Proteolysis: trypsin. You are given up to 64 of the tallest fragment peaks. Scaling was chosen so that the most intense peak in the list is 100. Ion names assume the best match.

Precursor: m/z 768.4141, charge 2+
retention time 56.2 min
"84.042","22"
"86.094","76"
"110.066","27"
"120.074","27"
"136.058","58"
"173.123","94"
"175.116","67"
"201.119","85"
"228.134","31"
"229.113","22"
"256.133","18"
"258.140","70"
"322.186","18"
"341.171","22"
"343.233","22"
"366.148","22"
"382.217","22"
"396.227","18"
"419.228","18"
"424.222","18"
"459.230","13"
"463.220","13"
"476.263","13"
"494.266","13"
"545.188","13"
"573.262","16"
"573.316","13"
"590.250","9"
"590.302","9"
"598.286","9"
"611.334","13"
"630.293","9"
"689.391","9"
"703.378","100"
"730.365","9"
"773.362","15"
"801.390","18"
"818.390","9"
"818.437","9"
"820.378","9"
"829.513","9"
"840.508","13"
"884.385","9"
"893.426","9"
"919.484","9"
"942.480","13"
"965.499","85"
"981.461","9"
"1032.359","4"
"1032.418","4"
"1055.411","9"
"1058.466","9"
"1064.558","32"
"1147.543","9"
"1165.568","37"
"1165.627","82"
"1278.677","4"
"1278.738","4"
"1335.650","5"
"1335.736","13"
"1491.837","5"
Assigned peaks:
m/z 175.12: y1 +R
m/z 476.26: y4 +SVD
m/z 590.30: y5 +N
m/z 703.38: y6 +L
m/z 818.39: y7 +D
m/z 965.50: y8 +F
m/z 1064.56: y9 +V
m/z 1165.57: y10 +T
m/z 1278.68: y11 +I
m/z 1335.65: y12 +G
m/z 201.12: b2 +SL
m/z 258.14: b3 +G
m/z 459.23: y4-17
m/z 573.26: y5-17
m/z 801.39: y7-17
m/z 1147.54: y10-18
m/z 173.12: a2
m/z 228.13: internal-LN
m/z 229.11: internal-DL
m/z 463.22: internal-TVFD
m/z 86.09: immonium L/I
Candidates, best first:
- SLGITVFDLNSVDR [confident, 99%]
Formula: C67H110N18O23; Calculated mass: 1534.7991 Da; Precursor mass error: +9.5 ppm; Cleavages seen: 10 of 13; Stretches of unproven order: S1-L2, S11-D13